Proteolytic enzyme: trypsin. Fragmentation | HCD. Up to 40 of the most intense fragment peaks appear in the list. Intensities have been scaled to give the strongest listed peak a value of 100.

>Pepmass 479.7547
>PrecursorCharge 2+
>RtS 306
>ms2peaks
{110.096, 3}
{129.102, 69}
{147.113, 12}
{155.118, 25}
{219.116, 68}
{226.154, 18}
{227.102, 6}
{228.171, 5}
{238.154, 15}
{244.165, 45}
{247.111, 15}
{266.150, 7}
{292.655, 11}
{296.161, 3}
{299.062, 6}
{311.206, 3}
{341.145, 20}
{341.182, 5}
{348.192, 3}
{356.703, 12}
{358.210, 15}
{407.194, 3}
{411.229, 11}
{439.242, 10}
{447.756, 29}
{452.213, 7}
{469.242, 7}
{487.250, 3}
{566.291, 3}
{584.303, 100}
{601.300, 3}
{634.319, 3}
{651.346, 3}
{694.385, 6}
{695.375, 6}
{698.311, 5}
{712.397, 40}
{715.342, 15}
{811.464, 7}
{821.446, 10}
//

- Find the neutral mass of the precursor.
  957.495 Da, found by subtracting 1.00728 from the m/z and multiplying the difference by 2.

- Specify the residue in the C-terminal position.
  K, that is, lysine.

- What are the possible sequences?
  M[Oxidation]VKPENPK
Estimated confidence: 0.99

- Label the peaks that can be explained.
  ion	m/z
y1-18	129.102
y1	147.113
a2	219.116
y2-18	226.154
int(PE)	227.102
int(VK)	228.171
y2	244.165
b2	247.111
y5^2	292.655
b3-64	311.206
int(PEN)	341.145
y3-17	341.182
y6-17^2	348.192
y6^2	356.703
y3	358.210
precursor-64^2	447.756
y4-18	469.242
y4	487.250
y5-18	566.291
y5	584.303
b5	601.300
b6-64	651.346
y6-18	694.385
y6-17	695.375
b6-17	698.311
y6	712.397
b6	715.342
y7	811.464

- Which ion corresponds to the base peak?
  The identity of the m/z 584.303 peak is y5: the last 5 residues (PENPK), charge 1+.

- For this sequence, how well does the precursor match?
  The calculated m/z is 479.7550, so the error is -0.5 ppm.